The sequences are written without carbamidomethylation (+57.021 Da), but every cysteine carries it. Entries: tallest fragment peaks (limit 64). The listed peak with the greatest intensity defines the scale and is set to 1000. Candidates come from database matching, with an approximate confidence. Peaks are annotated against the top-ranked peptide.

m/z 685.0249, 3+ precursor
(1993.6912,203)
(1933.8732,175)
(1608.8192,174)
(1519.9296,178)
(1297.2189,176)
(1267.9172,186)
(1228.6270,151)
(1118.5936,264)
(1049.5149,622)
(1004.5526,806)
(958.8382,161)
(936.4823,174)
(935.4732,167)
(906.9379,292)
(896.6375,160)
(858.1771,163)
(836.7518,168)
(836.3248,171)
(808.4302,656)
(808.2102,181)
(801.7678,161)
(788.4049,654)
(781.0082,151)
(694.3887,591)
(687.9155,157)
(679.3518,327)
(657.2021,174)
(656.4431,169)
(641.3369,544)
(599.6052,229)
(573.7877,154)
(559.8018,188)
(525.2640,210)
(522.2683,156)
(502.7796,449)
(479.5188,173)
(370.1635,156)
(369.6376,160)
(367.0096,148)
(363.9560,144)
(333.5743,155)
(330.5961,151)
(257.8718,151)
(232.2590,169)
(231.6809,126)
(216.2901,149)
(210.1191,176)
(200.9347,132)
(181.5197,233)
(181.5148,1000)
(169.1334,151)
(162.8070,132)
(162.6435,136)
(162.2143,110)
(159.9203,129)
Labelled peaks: 502.7796 (y9(2+)), 525.2640 (b9(2+)), 559.8018 (y10(2+)), 573.7877 (b10(2+)), 641.3369 (b6), 679.3518 (prec-NH3(3+)), 694.3887 (y6), 788.4049 (b7), 808.4302 (y7), 935.4732 (b8), 936.4823 (b8 M+1), 1004.5526 (y9), 1049.5149 (b9), 1118.5936 (y10)
Call: RTPTGQFFNPVNPALHEK
Reliability: 90%
Modifications: none; Molecular formula: C93H141N27O26; Intensity explained: 43%; Bond coverage: 7 of 17; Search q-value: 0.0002; Protein match: Uncharacterized protein (CHLRE_08g372350v5, A8JEU9); Taxon: Chlamydomonas reinhardtii

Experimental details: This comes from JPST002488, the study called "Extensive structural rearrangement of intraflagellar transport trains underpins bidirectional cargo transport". Sample source (organism): Chlamydomonas reinhardtii. Conditions of this sample: strain: CC-4422 (dhc1b-3, mt+); genotype: dhc1b-3 temperature-sensitive dynein-2 heavy chain mutant; material: cilia; treatment: 34 °C for 10 hours, in situ DSSO cross-linking; medium: Tris-acetate-phosphate (TAP); extract: DSSO cross-linked peptides, size exclusion chromatography fraction; fraction: SEC C4. Protease used: trypsin. Acquisition was done on Orbitrap Eclipse.